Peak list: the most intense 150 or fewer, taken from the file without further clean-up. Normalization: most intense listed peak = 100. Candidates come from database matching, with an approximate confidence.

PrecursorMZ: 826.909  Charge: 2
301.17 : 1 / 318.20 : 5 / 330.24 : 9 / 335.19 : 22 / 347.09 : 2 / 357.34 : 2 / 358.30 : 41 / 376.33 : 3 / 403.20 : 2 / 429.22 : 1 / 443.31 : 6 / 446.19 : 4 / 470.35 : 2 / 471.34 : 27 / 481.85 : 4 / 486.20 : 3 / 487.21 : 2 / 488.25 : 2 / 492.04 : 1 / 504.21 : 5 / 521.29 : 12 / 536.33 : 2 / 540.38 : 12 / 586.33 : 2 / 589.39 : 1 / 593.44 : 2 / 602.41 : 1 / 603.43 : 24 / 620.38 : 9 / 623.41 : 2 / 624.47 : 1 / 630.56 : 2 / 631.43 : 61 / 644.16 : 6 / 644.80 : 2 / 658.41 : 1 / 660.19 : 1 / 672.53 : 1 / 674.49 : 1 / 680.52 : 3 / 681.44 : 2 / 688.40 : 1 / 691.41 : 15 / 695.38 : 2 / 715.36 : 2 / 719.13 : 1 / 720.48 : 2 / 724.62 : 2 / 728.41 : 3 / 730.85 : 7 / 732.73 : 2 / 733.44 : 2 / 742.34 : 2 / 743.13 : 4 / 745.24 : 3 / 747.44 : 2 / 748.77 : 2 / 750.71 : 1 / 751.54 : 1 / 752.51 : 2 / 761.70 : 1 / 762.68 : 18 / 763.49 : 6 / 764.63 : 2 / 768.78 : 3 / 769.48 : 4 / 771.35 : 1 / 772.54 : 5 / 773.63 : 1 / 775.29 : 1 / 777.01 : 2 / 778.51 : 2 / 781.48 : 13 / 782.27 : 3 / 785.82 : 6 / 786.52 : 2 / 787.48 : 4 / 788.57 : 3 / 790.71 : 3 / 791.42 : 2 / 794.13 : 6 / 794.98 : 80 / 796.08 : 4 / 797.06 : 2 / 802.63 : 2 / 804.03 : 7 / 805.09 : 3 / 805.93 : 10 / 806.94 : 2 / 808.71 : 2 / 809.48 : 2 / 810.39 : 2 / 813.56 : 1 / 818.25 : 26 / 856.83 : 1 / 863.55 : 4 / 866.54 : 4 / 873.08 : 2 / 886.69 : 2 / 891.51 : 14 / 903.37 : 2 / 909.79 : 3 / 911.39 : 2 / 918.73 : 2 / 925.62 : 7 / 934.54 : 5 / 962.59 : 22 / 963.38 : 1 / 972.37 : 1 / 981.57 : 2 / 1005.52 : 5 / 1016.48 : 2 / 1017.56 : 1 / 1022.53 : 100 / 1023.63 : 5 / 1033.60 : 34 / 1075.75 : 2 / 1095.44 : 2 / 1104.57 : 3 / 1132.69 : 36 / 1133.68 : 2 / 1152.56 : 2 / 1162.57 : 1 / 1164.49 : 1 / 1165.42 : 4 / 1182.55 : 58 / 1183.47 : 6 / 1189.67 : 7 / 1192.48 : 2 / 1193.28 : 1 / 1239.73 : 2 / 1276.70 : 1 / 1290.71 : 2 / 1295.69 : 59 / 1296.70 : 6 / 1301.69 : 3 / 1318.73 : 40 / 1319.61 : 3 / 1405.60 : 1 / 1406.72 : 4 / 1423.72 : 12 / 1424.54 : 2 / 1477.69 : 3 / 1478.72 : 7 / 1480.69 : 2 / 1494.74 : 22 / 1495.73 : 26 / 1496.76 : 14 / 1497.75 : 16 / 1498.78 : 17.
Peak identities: y2-17 (318.20) | a1 (330.24) | y2 (335.19) | b1 (358.30) | a2 (443.31) | y3-18 (446.19) | b2 (471.34) | y4-17 (504.21) | y4 (521.29) | a3 (603.43) | y5 (620.38) | b3 (631.43) | y6 (691.41) | b4 (728.41) | p-18^2+ (818.25) | a5 (863.55) | b5 (891.51) | y8 (925.62) | a6 (934.54) | b6 (962.59) | y9 (1022.53) | y9 iso1 (1023.63) | b7 (1033.60) | b8 (1132.69) | b8 iso1 (1133.68) | y10 (1182.55) | y10 iso1 (1183.47) | b9 (1189.67) | y11 (1295.69) | y11 iso1 (1296.70) | b10-17 (1301.69) | b10 (1318.73) | b10 iso1 (1319.61) | b11 (1478.72)
Proposed sequence: [TMT6plex]-QLC[Carbamidomethyl]PYAAVGEC[Carbamidomethyl]R (confidence 99%)
Calculated mass: 1651.8013 Da
Share of listed intensity explained: 58%
Backbone bonds with an ion: 11 of 11
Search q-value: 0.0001
Protein match: E3 ubiquitin-protein ligase makorin-1 (MKRN1, Q9UHC7)
Organism: Homo sapiens

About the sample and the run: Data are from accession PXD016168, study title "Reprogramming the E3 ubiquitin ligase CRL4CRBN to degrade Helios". organism=Homo sapiens. Experimental condition: run type: fraction series; strain: Jurkat; material: cells; health: T-cell acute lymphoblastic leukemia cell line; time: 4 hours; tmt channels: vehicle (DMSO) x3, ALV1 1 µM, ALV2 1 µM; fraction: 12. The enzyme used for digestion was trypsin. Setup: Orbitrap Fusion Lumos, CID. MS2 resolution: low (0.5 m/z tolerance).